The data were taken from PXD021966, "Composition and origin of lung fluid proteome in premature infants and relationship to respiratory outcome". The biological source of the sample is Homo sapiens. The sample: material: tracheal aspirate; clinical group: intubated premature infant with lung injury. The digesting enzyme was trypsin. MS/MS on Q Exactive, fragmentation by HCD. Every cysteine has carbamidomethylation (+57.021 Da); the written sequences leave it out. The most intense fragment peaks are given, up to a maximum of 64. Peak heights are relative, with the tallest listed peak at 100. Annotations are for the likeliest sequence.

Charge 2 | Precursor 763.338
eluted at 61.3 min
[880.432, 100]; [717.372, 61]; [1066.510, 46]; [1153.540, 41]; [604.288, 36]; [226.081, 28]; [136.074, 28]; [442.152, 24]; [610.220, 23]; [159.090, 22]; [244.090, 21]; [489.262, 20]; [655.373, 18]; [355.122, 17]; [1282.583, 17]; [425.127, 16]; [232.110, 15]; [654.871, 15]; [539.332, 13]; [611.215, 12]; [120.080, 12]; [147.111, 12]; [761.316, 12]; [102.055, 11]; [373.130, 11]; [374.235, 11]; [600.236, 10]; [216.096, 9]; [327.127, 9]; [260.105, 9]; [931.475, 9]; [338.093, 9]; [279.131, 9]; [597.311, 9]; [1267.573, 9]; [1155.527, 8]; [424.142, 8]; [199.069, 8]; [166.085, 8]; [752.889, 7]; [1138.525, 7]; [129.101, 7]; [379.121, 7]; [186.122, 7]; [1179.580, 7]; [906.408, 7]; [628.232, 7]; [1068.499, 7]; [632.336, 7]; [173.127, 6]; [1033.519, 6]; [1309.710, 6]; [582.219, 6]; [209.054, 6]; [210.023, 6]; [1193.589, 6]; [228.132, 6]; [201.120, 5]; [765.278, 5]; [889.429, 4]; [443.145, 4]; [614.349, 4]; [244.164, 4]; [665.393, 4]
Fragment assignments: y1 147.111, y3 374.235, y4 489.262, y5 604.288, y6 717.372, y7 880.432, y8 1066.510, y9 1153.540, y10 1282.583, b2 244.090, b3 373.130, y1-18 129.101, b2-18 226.081, b3-18 355.122, b4-18 442.152, b5-18 628.232, a1 102.055, a2 216.096, int NI 228.132, imm(Y) 136.074, imm(W) 159.090
Candidate: ENESWYLDDNIK
Confidence in the match: 0.99
Mods: none; Monoisotopic mass: 1524.6733 Da; Intensity explained: 59%; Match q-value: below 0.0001; Measured neutral mass: 1524.661 Da; Cleavage: one end was not made by the enzyme; Order not shown by the fragments: E1-N2, N10-I11